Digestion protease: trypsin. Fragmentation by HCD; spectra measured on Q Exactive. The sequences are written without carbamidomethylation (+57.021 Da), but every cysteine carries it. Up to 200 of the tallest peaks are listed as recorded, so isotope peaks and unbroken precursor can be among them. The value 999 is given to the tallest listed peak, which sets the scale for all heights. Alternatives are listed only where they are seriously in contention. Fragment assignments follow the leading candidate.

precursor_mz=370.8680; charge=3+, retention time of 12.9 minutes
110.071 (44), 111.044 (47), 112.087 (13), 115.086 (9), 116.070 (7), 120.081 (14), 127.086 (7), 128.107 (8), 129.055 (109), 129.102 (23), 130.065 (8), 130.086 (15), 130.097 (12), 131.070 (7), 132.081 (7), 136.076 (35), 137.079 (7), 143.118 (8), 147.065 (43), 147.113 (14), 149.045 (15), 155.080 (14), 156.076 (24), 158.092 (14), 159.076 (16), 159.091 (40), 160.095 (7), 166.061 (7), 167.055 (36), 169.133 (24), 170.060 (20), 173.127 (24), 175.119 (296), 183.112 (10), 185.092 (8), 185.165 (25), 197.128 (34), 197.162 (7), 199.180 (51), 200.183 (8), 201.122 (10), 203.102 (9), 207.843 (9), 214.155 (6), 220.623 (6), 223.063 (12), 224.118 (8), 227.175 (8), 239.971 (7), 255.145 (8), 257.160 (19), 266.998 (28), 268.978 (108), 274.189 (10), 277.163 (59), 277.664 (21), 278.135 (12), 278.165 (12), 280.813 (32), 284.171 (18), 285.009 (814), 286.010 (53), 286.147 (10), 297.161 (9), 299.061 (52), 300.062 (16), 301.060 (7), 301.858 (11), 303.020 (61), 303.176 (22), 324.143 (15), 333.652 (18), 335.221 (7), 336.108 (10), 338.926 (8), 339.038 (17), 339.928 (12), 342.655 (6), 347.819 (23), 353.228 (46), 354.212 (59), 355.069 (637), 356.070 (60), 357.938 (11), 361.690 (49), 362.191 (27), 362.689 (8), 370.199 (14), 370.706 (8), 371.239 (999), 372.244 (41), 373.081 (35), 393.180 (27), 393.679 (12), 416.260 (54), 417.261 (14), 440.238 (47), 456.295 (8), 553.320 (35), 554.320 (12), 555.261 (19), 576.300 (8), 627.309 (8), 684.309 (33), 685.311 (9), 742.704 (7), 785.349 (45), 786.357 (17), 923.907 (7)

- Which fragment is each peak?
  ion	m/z
y(1)	175.119
a(2)	199.180
y(3)	440.238
y(6)	785.349
Imm-H	110.071
y(5)	684.309
y(6)(2+)	393.180
y(2)	303.176
y(4)	555.261
y(5)-18(2+)	333.652
y(6) iso1	786.357
y(1)-17	158.092
Imm-R-17	112.087
y(4)(2+)	278.135
y(6)(2+) iso1	393.679
y(2)-17	286.147
y(5) iso1	685.311
b(2)	227.175
a(2) iso1	200.183
y(3)(2+)	220.623
y(5)(2+)	342.655

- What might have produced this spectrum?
  - LIVTEDHQR (99%)

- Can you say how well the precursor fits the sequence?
  The calculated m/z is 370.8683, so the error is -0.7 ppm.

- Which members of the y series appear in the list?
  y1, y2, y3, y4, y5 and y6.

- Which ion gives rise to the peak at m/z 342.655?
  Ion: y(5)(2+). m/z: 342.655. Corresponds to the last 5 residues (EDHQR), charge 2+.

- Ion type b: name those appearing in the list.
  b2.